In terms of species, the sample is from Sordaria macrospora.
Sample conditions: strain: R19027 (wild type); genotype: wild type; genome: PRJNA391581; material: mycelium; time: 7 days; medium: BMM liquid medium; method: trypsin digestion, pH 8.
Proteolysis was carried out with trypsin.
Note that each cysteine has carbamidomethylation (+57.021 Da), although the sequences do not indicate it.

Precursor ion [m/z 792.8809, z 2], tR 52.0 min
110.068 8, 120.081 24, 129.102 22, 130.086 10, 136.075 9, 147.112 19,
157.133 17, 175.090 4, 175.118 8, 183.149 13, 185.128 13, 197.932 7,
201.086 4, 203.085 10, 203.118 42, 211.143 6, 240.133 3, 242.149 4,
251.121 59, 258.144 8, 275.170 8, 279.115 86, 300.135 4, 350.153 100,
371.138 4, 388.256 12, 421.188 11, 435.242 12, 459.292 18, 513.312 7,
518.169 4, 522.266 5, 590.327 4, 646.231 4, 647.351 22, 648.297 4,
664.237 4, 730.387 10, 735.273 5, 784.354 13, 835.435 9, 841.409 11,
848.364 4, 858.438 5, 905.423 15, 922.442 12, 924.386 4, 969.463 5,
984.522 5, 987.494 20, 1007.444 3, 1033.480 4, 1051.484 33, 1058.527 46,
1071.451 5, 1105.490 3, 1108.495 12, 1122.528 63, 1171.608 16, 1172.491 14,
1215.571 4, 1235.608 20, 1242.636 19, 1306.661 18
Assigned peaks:
m/z 147.112: y1 +K
m/z 275.170: y2 +Q
m/z 388.256: y3 +L
m/z 459.292: y4 +A
m/z 590.327: y5 +M
m/z 647.351: y6 +G
m/z 922.442: y8 +QM[Oxidation]
m/z 1051.484: y9 +E
m/z 1122.528: y10 +A
m/z 1235.608: y11 +I
m/z 1306.661: y12 +A
m/z 279.115: b2 +FM
m/z 350.153: b3 +A
m/z 129.102: y1-H2O
m/z 130.086: y1-NH3
m/z 258.144: y2-NH3
m/z 730.387: y7-CH4SO
m/z 905.423: y8-NH3
m/z 987.494: y9-CH4SO
m/z 1033.480: y9-H2O
m/z 1058.527: y10-CH4SO
m/z 1105.490: y10-NH3
m/z 1171.608: y11-CH4SO
m/z 251.121: a2
m/z 784.354: prec-NH3 2+
m/z 157.133: AI-CO internal
m/z 175.090: MA-CO internal
m/z 185.128: AI internal
m/z 201.086: AE internal
m/z 203.085: MA internal
m/z 242.149: LQ internal
m/z 120.081: Imm-F
First choice: FMAIAEQM[Oxidation]GMALQK
How sure: 99%
Modified residues: oxidation on M8
Formula: C68H113N17O20S3
Explained intensity: 73%
Cleavages seen: 11 of 13
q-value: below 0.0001
Source protein: 5-oxoprolinase (SMACR_03136, A0A8S8ZXX1)
Residues: 787-800
Neutral mass: 1583.747 Da
Order not shown by the fragments: F1-M2, Q7-M8